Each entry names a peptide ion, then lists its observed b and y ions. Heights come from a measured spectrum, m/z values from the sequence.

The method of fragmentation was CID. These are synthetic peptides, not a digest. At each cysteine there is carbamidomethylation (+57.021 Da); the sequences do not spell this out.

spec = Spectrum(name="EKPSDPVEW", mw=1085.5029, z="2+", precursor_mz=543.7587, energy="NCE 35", mzs=np.array([205.097, 258.145, 334.140, 355.198, 433.208, 442.230, 479.237, 530.261, 557.257, 645.288, 753.378, 829.373, 882.420]), intensities=np.array([72, 6, 39, 11, 22, 61, 11, 100, 22, 61, 39, 78, 83]), ann=["y1", "b2", "y2", "b3", "y3", "b4", "y8^2+", "y4", "b5", "y5", "b7", "y7", "b8"])

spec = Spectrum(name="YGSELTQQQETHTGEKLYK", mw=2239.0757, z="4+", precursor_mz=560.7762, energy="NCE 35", mzs=np.array([212.134, 221.092, 276.181, 308.124, 310.176, 359.529, 369.213, 402.544, 419.737, 423.260, 437.167, 445.230, 488.267, 530.602, 538.790, 550.251, 551.355, 564.285, 601.979, 603.312, 606.615, 644.994, 651.298, 667.341, 674.004, 680.398, 693.011, 698.664, 701.815, 731.370, 737.419, 779.357, 780.850, 795.400, 838.467, 845.923, 902.465, 907.416, 966.987]), intensities=np.array([6, 11, 1, 7, 1, 2, 2, 4, 12, 3, 12, 9, 23, 26, 32, 24, 92, 2, 48, 31, 1, 16, 8, 82, 100, 3, 92, 8, 2, 90, 3, 10, 3, 39, 3, 20, 11, 2, 1]), ann=["y3^2+", "b2", "y4^2+", "b3", "y2", "y9^3+", "y6^2+", "y10^3+", "y7^2+", "y3", "b4", "y11^3+", "y8^2+", "y13^3+", "y9^2+", "b5", "y4", "y14^3+", "y15^3+", "y10^2+", "b16^3+", "y16^3+", "b6", "y11^2+", "y17^3+", "y5", "y18^3+", "b18^3+", "b12^2+", "y12^2+", "y6", "b7", "b14^2+", "y13^2+", "y7", "y14^2+", "y15^2+", "b8", "y16^2+"])

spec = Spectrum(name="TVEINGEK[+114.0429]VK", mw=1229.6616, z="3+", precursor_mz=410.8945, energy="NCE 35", mzs=np.array([147.113, 201.123, 244.663, 246.181, 309.184, 330.166, 337.695, 394.717, 443.250, 451.259, 488.319, 493.251, 515.780, 542.785, 557.293, 565.314, 614.314, 617.362, 674.383, 788.426]), intensities=np.array([5, 38, 2, 8, 1, 7, 6, 8, 6, 10, 24, 3, 100, 4, 5, 8, 2, 3, 7, 5]), ann=["y1", "b2", "y3^2+", "y2", "y4^2+", "b3", "y5^2+", "y6^2+", "b4", "y7^2+", "y3", "b8^2+", "y8^2+", "b9^2+", "b5", "y9^2+", "b6", "y4", "y5", "y6"])

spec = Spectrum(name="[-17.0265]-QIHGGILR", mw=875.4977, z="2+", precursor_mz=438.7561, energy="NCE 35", mzs=np.array([175.119, 288.203, 326.698, 362.182, 383.240, 401.287, 419.204, 458.309, 476.225, 515.330, 589.309, 652.389, 702.393]), intensities=np.array([7, 10, 74, 39, 1, 4, 9, 17, 5, 100, 9, 3, 5]), ann=["y1", "y2", "y6^2+", "b3", "y7^2+", "y3", "b4", "y4", "b5", "y5", "b6", "y6", "b7"])

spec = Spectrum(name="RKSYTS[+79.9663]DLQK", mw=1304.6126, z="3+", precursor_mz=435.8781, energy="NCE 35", mzs=np.array([147.113, 186.621, 268.153, 275.171, 285.203, 318.677, 335.644, 372.235, 386.168, 388.255, 402.176, 459.689, 467.700, 503.282, 511.216, 516.232, 535.299, 575.263, 580.261, 636.346, 670.281]), intensities=np.array([6, 1, 2, 1, 2, 2, 3, 11, 100, 70, 9, 8, 3, 7, 2, 3, 10, 6, 13, 7, 3]), ann=["y1", "b3^2+", "b4^2+", "y2", "b2", "b5^2+", "y5^2+", "b3", "y6^2+", "y3", "b6^2+", "b7^2+", "y7^2+", "y4", "y8^2+", "b8^2+", "b4", "y9^2+", "b9^2+", "b5", "y5"])